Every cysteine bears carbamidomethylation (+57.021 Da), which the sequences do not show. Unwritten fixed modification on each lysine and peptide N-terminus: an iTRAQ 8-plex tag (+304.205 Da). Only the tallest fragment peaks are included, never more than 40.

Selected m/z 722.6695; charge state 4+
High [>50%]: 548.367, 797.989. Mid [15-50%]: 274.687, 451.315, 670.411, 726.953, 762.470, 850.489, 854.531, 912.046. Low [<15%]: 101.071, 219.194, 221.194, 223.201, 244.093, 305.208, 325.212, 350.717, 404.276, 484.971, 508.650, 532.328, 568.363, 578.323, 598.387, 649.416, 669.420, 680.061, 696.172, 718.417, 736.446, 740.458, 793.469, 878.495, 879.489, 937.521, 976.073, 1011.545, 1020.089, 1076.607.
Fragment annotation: 451.315 y(1) +K, 548.367 y(2) +P, 274.687 y(2)^2+, 649.416 y(3) +T, 325.212 y(3)^2+, 736.446 y(4) +S, 793.469 y(5) +G, 850.489 y(6) +G, 937.521 y(7) +S, 404.276 b(1) +V, 568.363 b(5)^2+, 670.411 b(7)^2+ +GF, 726.953 b(8)^2+ +I, 762.470 b(9)^2+ +A, 797.989 b(10)^2+ +A, 854.531 b(11)^2+ +L, 912.046 b(12)^2+ +D, 976.073 b(13)^2+ +Q, 1076.607 b(16)^2+ +SGG, 718.417 p-NH3^4+, 244.093 DQ internal, 101.071 imm. Q
Potential peptides:
  VLKADGFIAALDQSGGSTPK (very high, 99%)
PTMs: only the fixed ones
Theoretical neutral mass: 2886.6583 Da
Mass error: -3.2 ppm
Matched intensity: 78%
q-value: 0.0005
Measured neutral mass: 2886.649 Da

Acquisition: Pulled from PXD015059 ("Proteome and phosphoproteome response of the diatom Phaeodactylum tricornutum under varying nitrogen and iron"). Sample species: Phaeodactylum tricornutum. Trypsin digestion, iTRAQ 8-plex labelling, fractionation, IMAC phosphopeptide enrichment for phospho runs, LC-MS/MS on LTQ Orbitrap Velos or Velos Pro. Conditions of this sample: material: cells. The peptides result from digestion with trypsin. Acquisition was done on LTQ Orbitrap Velos.